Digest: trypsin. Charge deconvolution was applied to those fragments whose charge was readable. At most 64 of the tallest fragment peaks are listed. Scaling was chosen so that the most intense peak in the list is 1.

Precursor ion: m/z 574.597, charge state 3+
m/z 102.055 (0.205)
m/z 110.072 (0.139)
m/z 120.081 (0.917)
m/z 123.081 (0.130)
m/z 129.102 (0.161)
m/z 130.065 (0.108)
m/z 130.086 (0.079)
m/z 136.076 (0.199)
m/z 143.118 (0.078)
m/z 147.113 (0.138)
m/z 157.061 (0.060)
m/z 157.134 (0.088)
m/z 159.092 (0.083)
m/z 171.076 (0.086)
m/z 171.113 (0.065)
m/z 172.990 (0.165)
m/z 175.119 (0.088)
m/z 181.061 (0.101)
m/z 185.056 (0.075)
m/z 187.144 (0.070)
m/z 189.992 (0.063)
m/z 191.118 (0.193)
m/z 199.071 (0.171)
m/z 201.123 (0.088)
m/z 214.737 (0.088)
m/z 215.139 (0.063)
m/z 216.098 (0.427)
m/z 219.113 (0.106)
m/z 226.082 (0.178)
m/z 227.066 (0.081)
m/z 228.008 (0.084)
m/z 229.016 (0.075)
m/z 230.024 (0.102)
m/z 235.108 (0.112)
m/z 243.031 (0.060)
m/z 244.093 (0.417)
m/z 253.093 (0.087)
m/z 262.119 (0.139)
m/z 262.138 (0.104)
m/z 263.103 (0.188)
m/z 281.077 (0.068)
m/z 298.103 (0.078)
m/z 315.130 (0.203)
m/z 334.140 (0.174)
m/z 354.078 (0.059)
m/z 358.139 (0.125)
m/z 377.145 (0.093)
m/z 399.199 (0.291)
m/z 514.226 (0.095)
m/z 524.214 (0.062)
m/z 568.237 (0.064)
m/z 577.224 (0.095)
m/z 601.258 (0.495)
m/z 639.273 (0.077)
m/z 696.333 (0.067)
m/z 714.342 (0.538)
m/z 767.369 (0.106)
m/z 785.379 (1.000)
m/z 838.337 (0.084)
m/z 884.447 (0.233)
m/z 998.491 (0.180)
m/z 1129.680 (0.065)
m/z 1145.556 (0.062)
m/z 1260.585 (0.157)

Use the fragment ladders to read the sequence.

Precursor (3+) at m/z 574.597: neutral mass 1720.769 Da.

y ions, from the C-terminus, starting at water plus a proton (19.018):
y1 147.113: +128.095 = K
y2 262.138: +115.025 = D
y3 399.199: +137.061 = H
y4 514.226: +115.027 = D
y5 601.258: +87.032 = S
y6 714.342: +113.084 = L/I
y7 785.379: +71.037 = A
y8 884.447: +99.068 = V
y9 998.491: +114.044 = N
y10 1145.556: +147.065 = F
y11 1260.585: +115.029 = D
Whole peptide (MH+) minus the last y ion: 461.19 = residues not identified by this step

The b series goes from the N-terminus, and its starting value is a proton (1.007):
b2 244.093: +243.086 = maybe D + Q, or E + N, or G + W; order not shown
b3 315.130: +71.037 = A
b5 577.224: +262.094 = maybe D + F, or M + M; order not shown
b7 838.337: +261.113 = maybe F + N; order not shown

The complement of y 1260.585 lies 147.07 from b 315.130: F

Putting the steps together: (243.086 Da)AFDFNVALSDHDK. This is not a full sequence. L = Leu or Ile.

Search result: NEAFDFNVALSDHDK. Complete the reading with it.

243.086 = NE (calculated 243.086)
Its calculated mass is 1720.769 Da, and the precursor gives 1720.769.

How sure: 0.99
Matched peaks:
mz,ion
785.379,y7
120.081,immonium F
714.342,y6
601.258,y5
216.098,a2
244.093,b2
399.199,y3
884.447,y8
102.055,immonium E
315.130,b3
191.118,int. AF-CO
263.103,int. FD
998.491,y9
226.082,b2-H2O
334.140,int. AFD
129.102,y1-H2O
1260.585,y11
110.072,immonium H
262.119,int. FN
147.113,y1
235.108,int. FD-CO
767.369,y7-H2O
219.113,int. AF
262.138,y2
514.226,y4
577.224,b5
377.145,int. DFN
201.123,int. LS
253.093,int. DH
838.337,b7
227.066,b2-NH3
130.086,y1-NH3
143.118,int. VA-CO
298.103,b3-NH3
696.333,y6-H2O
171.113,int. VA
1145.556,y10
524.214,int. FDFN